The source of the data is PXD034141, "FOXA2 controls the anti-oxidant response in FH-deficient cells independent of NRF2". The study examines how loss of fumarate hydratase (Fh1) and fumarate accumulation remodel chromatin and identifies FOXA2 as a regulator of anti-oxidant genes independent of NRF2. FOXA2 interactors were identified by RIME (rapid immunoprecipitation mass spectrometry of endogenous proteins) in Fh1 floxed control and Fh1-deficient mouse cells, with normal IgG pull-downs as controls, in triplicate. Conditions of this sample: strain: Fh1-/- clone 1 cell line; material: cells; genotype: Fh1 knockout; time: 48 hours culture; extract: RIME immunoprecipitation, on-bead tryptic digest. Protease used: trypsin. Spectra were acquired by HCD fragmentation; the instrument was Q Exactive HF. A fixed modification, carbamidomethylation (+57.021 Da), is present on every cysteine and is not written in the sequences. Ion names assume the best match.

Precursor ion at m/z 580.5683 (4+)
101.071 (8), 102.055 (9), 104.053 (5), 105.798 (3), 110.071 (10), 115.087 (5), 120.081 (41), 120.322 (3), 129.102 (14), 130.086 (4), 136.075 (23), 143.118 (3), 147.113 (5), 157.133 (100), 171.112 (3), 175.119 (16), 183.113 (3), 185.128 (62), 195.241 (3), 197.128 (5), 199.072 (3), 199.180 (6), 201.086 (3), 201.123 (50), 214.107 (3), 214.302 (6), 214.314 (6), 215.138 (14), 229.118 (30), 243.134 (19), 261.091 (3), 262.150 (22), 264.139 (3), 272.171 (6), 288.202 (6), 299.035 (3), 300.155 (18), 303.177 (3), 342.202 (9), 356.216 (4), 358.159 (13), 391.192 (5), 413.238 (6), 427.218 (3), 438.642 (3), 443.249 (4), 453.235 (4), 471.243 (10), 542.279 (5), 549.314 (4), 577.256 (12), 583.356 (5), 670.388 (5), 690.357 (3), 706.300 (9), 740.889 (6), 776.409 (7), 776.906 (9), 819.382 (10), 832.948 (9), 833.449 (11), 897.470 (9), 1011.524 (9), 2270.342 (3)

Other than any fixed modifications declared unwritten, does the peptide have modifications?
No, nothing to report.

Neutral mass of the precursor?
By the relation M = (m/z − 1.00728) × 4, M is 2318.244 Da.

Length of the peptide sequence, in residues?
20 amino acid residues.

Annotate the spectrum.
y1 +R 175.119, y2 +S 262.150, y3 +E 391.192, y5 +GE 577.256, y6 +E 706.300, y7 +L 819.382, y12^2 740.889, y13^2 +A 776.409, y14^2 +I 832.948, y15^2 +E 897.470, y17^2 +DI 1011.524, b2 +LA 185.128, b4 +LD 413.238, a2 157.133, int. LD-CO 201.123, int. IE-CO 215.138, int. LD 229.118, int. IE 243.134, int. ALD 300.155, int. LDI 342.202, int. IEI 356.216, int. DIE 358.159, int. LDIE 471.243, int. TYRK 549.314, imm. E 102.055, imm. Y 136.075, y13^2 isotope 776.906, y14^2 isotope 833.449

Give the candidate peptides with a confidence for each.
1. LALDIEIATYRKLLEGEESR | 0.99